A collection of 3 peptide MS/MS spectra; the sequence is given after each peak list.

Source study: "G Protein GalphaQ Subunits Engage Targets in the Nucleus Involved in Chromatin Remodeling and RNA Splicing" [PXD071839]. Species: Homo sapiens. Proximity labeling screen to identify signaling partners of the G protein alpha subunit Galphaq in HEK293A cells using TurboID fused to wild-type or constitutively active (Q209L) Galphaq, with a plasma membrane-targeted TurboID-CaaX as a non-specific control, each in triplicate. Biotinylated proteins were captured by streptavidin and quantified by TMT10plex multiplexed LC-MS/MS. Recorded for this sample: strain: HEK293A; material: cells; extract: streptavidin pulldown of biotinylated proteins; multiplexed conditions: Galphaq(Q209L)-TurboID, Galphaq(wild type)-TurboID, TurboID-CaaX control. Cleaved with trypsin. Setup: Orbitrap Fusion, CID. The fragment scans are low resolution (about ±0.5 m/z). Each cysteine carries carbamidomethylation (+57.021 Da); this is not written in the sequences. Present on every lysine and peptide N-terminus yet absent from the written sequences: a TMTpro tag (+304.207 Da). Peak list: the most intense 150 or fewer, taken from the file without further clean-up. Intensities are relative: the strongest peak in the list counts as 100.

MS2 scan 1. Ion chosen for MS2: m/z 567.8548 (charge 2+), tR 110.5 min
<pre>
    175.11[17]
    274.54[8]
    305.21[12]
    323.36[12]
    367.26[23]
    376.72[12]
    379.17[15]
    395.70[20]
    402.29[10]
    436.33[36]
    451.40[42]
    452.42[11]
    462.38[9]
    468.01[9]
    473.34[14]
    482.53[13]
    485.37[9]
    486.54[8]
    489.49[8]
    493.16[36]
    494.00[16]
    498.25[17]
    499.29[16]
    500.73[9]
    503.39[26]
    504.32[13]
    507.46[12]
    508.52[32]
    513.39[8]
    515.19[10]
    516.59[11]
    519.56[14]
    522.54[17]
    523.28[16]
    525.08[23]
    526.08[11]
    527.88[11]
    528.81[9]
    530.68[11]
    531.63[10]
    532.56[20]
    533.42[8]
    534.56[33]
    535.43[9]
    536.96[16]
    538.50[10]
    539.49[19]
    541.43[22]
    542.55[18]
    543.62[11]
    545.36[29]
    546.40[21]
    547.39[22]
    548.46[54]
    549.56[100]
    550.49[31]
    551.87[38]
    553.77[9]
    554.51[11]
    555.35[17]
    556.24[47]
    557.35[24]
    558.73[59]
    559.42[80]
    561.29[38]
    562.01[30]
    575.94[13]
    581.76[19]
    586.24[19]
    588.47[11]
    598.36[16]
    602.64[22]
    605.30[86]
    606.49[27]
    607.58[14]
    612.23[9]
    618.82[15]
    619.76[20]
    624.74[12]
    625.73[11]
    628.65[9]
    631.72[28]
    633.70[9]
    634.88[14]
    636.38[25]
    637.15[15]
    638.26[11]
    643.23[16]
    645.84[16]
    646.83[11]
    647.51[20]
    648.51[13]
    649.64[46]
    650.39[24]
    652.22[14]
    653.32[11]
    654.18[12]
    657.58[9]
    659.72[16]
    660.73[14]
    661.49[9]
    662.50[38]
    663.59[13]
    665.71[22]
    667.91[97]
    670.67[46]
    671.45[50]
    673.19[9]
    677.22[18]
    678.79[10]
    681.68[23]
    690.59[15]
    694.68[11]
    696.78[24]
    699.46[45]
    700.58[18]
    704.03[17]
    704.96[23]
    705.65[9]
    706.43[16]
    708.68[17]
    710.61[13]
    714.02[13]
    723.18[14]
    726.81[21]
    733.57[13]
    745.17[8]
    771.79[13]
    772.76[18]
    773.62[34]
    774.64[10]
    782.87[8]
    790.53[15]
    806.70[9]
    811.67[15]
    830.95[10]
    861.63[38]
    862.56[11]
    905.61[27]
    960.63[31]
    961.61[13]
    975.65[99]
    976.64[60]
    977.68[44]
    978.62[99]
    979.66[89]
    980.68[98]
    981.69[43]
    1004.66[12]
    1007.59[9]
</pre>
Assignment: MLLAGAVR, probable, 90%
Calculated mass: 1133.6915 Da; Matched intensity: 15%
Assigned peaks: 175.11 y_1+, 402.29 y_4+, 436.33 b_1+, 473.34 y_5+, 549.56 b_2+, 550.49 b_2+ isotope, 558.73 p-H2O++, 662.50 b_3+, 663.59 b_3+ isotope, 699.46 y_7+, 700.58 y_7+ isotope, 733.57 b_4+, 790.53 b_5+, 861.63 b_6+, 862.56 b_6+ isotope, 960.63 b_7+, 961.61 b_7+ isotope

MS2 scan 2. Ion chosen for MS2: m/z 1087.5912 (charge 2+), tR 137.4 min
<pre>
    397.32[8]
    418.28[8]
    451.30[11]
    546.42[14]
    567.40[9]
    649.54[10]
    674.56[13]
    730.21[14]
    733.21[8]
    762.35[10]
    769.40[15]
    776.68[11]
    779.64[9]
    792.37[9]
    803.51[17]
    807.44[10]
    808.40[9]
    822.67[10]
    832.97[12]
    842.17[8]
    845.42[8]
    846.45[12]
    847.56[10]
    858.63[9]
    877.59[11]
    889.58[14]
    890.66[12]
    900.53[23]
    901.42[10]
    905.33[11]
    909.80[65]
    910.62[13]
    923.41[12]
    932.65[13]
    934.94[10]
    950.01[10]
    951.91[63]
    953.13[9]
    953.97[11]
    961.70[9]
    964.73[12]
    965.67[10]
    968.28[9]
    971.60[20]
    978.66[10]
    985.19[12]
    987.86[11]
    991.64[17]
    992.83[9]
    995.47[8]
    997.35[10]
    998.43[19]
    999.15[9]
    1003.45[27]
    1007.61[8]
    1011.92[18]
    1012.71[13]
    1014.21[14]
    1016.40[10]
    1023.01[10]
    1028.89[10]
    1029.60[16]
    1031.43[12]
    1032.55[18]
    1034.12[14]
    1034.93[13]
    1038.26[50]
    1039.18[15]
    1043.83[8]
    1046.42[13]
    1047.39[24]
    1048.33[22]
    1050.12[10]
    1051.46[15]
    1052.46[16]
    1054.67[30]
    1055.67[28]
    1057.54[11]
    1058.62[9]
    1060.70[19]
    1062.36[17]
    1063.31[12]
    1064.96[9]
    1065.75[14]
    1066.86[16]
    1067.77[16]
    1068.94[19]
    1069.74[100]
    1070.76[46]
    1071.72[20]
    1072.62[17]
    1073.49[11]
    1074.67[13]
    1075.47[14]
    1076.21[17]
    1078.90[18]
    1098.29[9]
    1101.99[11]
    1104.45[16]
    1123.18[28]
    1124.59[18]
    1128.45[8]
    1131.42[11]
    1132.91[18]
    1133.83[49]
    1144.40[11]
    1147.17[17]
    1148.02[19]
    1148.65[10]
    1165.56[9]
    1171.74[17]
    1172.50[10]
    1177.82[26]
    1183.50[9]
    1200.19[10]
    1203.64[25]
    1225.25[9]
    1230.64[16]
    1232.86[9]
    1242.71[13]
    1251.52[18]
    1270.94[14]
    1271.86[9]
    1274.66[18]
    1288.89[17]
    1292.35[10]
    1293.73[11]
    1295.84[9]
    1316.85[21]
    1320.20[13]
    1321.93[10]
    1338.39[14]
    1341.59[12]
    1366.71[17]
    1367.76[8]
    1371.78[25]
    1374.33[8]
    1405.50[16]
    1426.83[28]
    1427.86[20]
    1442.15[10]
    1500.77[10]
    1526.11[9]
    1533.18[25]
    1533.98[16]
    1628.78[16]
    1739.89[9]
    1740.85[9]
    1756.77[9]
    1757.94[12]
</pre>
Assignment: LQGAEEAAELQLAELER, probable, 90%
Calculated mass: 2173.1551 Da; Matched intensity: 13%
Assigned peaks: 418.28 b_1+, 546.42 b_2+ or y_4+, 674.56 b_4+, 803.51 b_5+, 858.63 y_7+, 932.65 b_6+, 971.60 y_8+, 1057.54 b_8-NH3+, 1058.62 b_8-NH3+ isotope, 1074.67 b_8+, 1078.90 p-H2O++, 1171.74 y_10+, 1203.64 b_9+, 1242.71 y_11+, 1371.78 y_12+, 1426.83 b_11-H2O+, 1427.86 b_11-H2O+ isotope, 1500.77 y_13+, 1739.89 y_16-NH3+ or b_14-H2O+, 1757.94 b_14+

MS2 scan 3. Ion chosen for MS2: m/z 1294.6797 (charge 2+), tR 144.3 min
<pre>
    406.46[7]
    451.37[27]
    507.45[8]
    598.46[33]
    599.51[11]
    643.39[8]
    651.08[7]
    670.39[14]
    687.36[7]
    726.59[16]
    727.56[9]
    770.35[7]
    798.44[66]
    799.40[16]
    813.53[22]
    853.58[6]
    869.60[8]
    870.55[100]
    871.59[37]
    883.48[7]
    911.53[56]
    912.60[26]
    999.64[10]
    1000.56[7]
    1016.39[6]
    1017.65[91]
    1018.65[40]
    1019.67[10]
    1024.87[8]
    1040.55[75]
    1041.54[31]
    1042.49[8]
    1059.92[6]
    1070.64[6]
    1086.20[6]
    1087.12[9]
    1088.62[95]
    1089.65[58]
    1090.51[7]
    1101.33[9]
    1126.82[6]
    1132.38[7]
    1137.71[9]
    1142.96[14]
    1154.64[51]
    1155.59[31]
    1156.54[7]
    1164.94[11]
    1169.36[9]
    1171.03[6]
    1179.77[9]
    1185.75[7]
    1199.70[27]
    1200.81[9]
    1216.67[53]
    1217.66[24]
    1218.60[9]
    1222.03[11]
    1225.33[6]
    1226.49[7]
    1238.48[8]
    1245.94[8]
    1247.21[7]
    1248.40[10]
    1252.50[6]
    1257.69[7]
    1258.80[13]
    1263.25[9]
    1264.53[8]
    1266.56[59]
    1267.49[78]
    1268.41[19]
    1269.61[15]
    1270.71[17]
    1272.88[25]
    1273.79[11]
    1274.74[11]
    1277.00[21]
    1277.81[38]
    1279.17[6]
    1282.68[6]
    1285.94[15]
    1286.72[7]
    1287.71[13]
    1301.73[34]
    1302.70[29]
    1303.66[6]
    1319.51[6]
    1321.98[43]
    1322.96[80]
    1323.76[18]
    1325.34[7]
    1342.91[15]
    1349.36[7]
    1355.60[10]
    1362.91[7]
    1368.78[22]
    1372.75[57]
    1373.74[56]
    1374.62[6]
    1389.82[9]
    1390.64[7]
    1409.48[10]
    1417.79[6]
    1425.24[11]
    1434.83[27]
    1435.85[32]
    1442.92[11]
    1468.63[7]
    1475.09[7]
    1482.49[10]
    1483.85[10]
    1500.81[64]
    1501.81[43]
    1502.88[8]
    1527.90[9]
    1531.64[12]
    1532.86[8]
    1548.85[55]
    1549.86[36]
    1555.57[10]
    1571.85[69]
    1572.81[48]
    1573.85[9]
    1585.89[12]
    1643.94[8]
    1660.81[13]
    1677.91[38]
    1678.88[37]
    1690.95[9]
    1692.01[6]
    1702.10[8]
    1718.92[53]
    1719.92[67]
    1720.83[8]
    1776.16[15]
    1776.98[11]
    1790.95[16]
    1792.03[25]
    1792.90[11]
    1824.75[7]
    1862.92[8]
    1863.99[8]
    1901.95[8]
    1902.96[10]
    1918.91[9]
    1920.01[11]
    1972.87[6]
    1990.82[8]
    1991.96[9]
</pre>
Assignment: TTYQIENFAQAFGSQFK, confident, 99%
Calculated mass: 2587.3568 Da; Matched intensity: 63%
Assigned peaks: 451.37 y_1+, 507.45 b_2+, 598.46 y_2+, 599.51 y_2+ isotope, 670.39 b_3+, 726.59 y_3+, 727.56 y_3+ isotope, 798.44 b_4+, 799.40 b_4+ isotope, 813.53 y_4+, 853.58 y_5-NH3+, 870.55 y_5+, 871.59 y_5+ isotope, 883.48 a_5+, 911.53 b_5+, 912.60 b_5+ isotope, 999.64 y_6-H2O+, 1017.65 y_6+, 1018.65 y_6+ isotope, 1040.55 b_6+, 1041.54 b_6+ isotope, 1070.64 y_7-H2O+, 1088.62 y_7+, 1089.65 y_7+ isotope, 1154.64 b_7+, 1155.59 b_7+ isotope, 1199.70 y_8-NH3+, 1200.81 y_8-NH3+ isotope, 1216.67 y_8+, 1217.66 y_8+ isotope, 1270.71 y_9-NH3+, 1285.94 p-H2O++, 1287.71 y_9+, 1301.73 b_8+, 1302.70 b_8+ isotope, 1372.75 b_9+, 1373.74 b_9+ isotope, 1417.79 y_10-NH3+, 1434.83 y_10+, 1483.85 b_10-NH3+, 1500.81 b_10+, 1501.81 b_10+ isotope, 1548.85 y_11+, 1549.86 y_11+ isotope, 1571.85 b_11+, 1572.81 b_11+ isotope, 1677.91 y_12+, 1678.88 y_12+ isotope, 1690.95 a_12+, 1718.92 b_12+, 1719.92 b_12+ isotope, 1790.95 y_13+, 1862.92 b_14+, 1863.99 b_14+ isotope, 1901.95 y_14-NH3+, 1902.96 y_14-NH3+ isotope, 1918.91 y_14+, 1920.01 y_14+ isotope